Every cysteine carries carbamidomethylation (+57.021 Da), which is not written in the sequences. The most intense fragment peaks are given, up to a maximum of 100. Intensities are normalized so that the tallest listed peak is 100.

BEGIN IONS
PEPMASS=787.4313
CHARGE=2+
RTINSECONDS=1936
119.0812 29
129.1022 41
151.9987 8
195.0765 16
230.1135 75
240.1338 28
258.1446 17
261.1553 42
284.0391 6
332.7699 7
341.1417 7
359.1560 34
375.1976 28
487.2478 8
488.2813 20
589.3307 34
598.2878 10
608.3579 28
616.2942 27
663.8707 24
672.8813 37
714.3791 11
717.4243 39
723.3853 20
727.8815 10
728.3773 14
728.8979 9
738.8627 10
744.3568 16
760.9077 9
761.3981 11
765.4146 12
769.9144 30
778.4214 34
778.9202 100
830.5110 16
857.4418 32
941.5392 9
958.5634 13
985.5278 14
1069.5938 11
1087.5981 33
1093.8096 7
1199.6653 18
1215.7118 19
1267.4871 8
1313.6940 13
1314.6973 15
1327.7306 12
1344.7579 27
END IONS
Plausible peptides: {"TQEKEQIKTLNNK": 0.99}
PTMs: none; Chemical formula: C66H116N20O24; Precursor error: +0.6 ppm; Cleavages seen: 11 of 12; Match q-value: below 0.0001; Protein match: Keratin, type II cytoskeletal 8 (KRT8, P05787); Position in protein: 89-101; Taxon: Homo sapiens; Precursor neutral mass: 1572.848 Da; Residues whose order the peaks leave open: T1-Q2
Explained peaks: y1-H2O (129.1022), b2 (230.1135), internal EK-H2O (240.1338), internal EK (258.1446), y2 (261.1553), b3-H2O (341.1417), b3 (359.1560), y3 (375.1976), b4 (487.2478), y4 (488.2813), y5 (589.3307), b5-H2O (598.2878), y10^2 (608.3579), b5 (616.2942), y11-H2O^2 (663.8707), y11^2 (672.8813), b12^2 (714.3791), y6 (717.4243), b6 (744.3568), parent-H2O^2 (778.4214), parent-NH3^2 (778.9202), y7 (830.5110), b7 (857.4418), y8-NH3 (941.5392), y8 (958.5634), b8 (985.5278), y9-H2O (1069.5938), y9 (1087.5981), b10 (1199.6653), y10 (1215.7118), b11 (1313.6940), b11 isotope (1314.6973), y11-NH3 (1327.7306), y11 (1344.7579)

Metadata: Organisms in this study: Homo sapiens and Mus musculus. The proteins underwent trypsin digestion. MS/MS acquired on Q Exactive.